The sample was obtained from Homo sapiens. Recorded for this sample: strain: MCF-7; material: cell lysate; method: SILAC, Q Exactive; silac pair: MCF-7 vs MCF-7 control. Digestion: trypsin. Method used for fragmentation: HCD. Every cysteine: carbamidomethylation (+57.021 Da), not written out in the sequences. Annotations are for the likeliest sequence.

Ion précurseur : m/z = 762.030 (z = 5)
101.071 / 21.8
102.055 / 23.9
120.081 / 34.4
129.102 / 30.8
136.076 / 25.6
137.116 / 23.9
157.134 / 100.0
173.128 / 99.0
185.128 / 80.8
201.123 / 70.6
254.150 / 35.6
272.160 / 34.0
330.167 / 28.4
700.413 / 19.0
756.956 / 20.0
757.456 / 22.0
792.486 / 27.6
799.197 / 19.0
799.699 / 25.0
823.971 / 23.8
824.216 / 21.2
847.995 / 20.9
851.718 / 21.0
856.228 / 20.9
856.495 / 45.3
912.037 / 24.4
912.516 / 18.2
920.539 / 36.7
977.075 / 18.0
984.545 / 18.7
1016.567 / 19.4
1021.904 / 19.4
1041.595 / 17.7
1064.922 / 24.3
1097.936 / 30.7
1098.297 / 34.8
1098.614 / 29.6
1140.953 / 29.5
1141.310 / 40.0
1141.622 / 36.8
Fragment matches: 700.413 y12^2, 756.956 y13^2, 792.486 y14^2, 856.495 y15^2, 920.539 y16^2, 977.075 y17^2, 1041.595 y18^2, 1021.904 y27^3, 1064.922 y28^3, 1097.936 y29^3, 1140.953 y30^3, 185.128 b2, 272.160 b3, 129.102 y1-H2O, 847.995 y15-NH3^2, 912.037 y16-NH3^2, 254.150 b3-H2O, 157.134 a2, 173.128 SL-CO internal, 201.123 SL internal, 330.167 SLE internal, 101.071 Imm-Q, 102.055 Imm-E, 757.456 y13^2 iso1
Ranking: {"IASLEVENQSLRGVVQELQQAISKLEARLNVLEK isolated at M+1": "possible", "IASLEVEN[Deamidated]QSLRGVVQELQQAISKLEARLNVLEK": "unlikely", "IASLEVENQ[Deamidated]SLRGVVQELQQAISKLEARLNVLEK": "unlikely", "IASLEVENQSLRGVVQ[Deamidated]ELQQAISKLEARLNVLEK": "unlikely"}
Protein match: Elongation factor 1-delta (EEF1D, P29692)
Measured neutral mass: 3805.114 Da (M+1 peak)